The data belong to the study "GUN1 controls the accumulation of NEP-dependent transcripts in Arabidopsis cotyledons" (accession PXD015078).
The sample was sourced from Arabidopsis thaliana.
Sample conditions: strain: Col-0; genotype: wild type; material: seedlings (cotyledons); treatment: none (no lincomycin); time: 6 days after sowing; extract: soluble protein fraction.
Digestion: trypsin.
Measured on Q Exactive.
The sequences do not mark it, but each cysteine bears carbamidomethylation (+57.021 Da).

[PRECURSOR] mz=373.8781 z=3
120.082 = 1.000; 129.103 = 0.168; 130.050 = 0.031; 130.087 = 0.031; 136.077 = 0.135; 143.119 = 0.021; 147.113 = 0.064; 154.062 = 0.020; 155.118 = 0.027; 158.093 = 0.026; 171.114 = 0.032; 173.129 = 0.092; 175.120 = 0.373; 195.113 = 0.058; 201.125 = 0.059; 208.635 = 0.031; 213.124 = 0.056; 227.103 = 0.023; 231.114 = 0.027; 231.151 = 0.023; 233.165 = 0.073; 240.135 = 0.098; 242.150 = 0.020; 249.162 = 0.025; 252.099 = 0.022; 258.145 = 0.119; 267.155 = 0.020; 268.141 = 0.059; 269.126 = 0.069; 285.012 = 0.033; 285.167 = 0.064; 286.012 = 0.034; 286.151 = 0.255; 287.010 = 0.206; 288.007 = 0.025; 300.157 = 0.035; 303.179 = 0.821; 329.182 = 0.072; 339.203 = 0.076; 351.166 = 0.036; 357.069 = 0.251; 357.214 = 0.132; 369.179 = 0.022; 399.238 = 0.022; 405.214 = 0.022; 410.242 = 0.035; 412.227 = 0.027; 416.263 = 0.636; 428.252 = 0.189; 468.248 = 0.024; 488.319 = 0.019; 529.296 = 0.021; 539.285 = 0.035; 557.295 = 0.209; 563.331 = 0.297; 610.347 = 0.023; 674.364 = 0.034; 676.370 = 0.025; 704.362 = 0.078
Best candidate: KEVAEFIQR - 0.99
Mods: none | Chemical formula: C50H82N14O15 | Monoisotopic mass: 1118.6084 Da | Precursor mass error: +3.6 ppm | Cleavages seen: 7 of 8 | Protein: Glutamate--glyoxylate aminotransferase 1 (GGAT1, Q9LR30) | Residues: 114-122 | Neutral mass: 1118.612 Da
Fragment annotation: imm F 120.082, y2 303.179, y3 416.263, y1 175.120, y4 563.331, y2-NH3 286.151, b5 557.295, b4 428.252, b3 357.214, b2 258.145, b2-H2O 240.135, b6 704.362, b3-H2O 339.203, y2-H2O 285.167, b4-H2O 410.242, int(EVA) 300.157, b5-H2O 539.285, y5-H2O 674.364, int(VA) 171.114, y3²⁺ 208.635, y1-NH3 158.093, a6 676.370, y3-NH3 399.238, a5 529.296, int(VA-CO) 143.119, int(IQ) 242.150